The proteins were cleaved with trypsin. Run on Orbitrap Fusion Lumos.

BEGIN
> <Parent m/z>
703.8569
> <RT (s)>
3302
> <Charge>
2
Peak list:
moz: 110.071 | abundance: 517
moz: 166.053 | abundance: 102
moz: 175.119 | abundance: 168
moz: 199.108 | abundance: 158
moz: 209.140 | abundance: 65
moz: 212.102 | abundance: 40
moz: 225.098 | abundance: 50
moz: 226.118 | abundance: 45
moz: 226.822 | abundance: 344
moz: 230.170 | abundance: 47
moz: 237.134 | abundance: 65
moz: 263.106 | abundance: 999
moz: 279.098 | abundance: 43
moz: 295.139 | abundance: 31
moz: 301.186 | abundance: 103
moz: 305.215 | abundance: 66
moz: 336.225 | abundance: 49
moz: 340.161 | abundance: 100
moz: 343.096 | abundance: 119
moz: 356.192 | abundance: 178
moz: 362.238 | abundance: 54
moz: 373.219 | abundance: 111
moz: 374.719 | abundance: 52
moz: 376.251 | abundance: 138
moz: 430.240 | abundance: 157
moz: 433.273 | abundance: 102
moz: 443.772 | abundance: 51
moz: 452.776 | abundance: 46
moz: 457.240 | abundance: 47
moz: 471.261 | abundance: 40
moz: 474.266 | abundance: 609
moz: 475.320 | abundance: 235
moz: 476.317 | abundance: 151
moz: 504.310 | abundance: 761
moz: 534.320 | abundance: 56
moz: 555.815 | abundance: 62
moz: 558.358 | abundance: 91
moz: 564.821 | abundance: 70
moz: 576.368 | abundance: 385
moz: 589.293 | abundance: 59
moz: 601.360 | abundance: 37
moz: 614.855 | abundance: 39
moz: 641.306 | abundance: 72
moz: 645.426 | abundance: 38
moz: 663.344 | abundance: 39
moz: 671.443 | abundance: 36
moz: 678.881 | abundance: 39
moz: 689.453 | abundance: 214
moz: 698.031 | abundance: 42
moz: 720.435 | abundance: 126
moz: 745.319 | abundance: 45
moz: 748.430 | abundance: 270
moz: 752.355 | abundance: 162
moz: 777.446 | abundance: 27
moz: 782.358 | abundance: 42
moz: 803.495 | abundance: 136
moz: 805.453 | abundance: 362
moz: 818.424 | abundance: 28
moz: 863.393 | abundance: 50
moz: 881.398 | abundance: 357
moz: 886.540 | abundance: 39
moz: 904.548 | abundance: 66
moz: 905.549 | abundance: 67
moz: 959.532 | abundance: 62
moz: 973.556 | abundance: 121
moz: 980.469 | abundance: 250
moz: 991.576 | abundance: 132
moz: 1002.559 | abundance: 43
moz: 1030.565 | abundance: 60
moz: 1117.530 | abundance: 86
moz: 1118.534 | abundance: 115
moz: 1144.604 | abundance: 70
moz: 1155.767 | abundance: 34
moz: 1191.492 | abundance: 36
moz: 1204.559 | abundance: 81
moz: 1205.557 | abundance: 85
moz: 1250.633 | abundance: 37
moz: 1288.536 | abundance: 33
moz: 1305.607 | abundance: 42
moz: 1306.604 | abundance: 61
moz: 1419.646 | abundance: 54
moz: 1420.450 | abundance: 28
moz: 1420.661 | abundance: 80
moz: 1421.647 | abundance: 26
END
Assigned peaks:
- y1, 166.053
- y2, 263.106
- b1, 376.251
- b2, 433.273
- b3, 504.310
- b4, 601.360
- b5, 748.430
- b6, 805.453
- b8, 959.532
- b9, 1030.565
- b10, 1144.604
- y2-CH4SO, 199.108
- a3, 476.317
- a5, 720.435
- int. GPG, 212.102
- int. GAP, 226.118
- int. PGAN, 340.161
- whole tag, 305.215
Possible sequences:
- [TMTpro]-AGAPFGPGANPM[Oxidation] - 0.90
- [TMTpro]-AGAPFGPGANP[Oxidation]M - 0.10
Mods: a TMTpro tag on the N-terminus and oxidation on M12; Monoisotopic mass: 1405.6985 Da; Precursor mass error: +0.5 ppm; Explained intensity: 35%; Cleavages seen: 10 of 11; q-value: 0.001; Precursor neutral mass: 1405.699 Da; Termini: one end was not made by the enzyme; Order not shown by the fragments: P7-G8